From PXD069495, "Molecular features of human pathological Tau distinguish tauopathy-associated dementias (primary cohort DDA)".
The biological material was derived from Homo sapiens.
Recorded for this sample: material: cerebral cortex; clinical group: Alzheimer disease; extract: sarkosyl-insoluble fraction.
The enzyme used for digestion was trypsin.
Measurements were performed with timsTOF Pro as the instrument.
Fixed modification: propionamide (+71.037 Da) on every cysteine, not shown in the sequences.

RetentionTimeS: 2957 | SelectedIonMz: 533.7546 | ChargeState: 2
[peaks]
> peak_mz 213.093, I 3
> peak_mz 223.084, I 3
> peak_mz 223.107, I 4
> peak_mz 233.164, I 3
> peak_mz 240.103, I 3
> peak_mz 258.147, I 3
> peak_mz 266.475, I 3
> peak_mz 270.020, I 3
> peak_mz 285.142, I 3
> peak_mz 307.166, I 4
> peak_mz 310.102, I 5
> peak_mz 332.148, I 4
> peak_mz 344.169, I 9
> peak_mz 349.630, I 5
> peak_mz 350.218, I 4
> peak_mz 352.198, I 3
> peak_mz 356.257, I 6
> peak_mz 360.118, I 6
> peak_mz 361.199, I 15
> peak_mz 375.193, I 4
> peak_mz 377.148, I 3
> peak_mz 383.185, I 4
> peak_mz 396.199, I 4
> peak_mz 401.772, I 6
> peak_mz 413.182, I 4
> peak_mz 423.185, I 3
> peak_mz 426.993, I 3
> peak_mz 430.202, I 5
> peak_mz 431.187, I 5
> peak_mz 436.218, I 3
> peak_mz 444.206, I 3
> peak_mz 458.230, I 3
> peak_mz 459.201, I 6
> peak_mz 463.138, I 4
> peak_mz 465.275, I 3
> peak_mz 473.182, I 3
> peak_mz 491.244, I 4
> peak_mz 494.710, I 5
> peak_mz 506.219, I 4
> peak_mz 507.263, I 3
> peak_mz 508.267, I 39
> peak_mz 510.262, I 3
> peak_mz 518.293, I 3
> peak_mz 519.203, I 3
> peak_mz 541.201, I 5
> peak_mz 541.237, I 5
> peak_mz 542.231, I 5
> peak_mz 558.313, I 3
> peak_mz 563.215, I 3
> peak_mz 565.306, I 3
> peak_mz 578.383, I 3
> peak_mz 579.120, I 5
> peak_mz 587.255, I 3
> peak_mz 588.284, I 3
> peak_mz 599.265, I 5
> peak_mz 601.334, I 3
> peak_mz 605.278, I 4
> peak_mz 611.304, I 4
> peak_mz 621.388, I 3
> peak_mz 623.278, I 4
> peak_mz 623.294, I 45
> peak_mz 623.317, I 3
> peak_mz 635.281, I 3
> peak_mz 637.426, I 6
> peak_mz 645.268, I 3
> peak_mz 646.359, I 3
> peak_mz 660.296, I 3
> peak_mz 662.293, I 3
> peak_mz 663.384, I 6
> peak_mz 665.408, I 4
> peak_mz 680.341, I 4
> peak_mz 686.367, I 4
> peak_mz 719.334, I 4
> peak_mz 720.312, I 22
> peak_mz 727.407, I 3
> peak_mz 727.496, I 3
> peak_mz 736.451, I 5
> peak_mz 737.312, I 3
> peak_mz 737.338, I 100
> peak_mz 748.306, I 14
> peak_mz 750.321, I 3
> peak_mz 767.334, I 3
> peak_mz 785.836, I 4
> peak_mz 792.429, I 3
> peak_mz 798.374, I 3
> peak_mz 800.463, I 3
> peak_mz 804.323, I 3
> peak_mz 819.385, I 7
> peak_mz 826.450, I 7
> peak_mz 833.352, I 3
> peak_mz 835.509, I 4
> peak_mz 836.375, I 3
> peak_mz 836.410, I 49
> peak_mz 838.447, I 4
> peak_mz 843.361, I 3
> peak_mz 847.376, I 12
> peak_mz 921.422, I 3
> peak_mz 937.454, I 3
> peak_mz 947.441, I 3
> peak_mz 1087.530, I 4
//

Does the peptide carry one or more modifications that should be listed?
No, none.

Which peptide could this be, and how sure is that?
ETVNDFWR (high)

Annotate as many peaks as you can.
737.338 y5; 836.410 y6; 623.294 y4; 508.267 y3; 720.312 y5-NH3; 361.199 y2; 344.169 y2-NH3; 819.385 y6-NH3; 491.244 y3-NH3; 719.334 y5-H2O; 937.454 y7; 377.148 int(NDF); 444.206 b4

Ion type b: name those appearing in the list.
b4.